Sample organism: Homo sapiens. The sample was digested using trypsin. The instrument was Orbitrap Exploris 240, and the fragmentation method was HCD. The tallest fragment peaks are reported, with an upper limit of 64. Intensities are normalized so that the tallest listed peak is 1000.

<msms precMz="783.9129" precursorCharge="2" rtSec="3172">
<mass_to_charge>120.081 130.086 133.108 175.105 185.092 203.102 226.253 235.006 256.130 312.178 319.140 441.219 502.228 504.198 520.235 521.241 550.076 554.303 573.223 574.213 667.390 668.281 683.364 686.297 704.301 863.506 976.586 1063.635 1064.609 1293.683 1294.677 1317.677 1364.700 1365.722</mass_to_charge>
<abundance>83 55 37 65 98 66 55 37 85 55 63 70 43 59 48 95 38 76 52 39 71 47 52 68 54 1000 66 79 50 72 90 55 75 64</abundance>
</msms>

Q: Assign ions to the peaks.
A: 175.105 is a2, 185.092 is b2-H2O, 203.102 is b2, 256.130 is b3-H2O, 312.178 is y2, 441.219 is y3, 504.198 is b5, 554.303 is y4, 573.223 is b6-H2O, 667.390 is y5, 686.297 is b7-H2O, 704.301 is b7, 863.506 is y7, 976.586 is y8, 1063.635 is y9, 1293.683 is y11, 1294.677 is y11 iso1, 1364.700 is y12

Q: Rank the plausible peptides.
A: TTADDSLPVLLEHR, probability 99%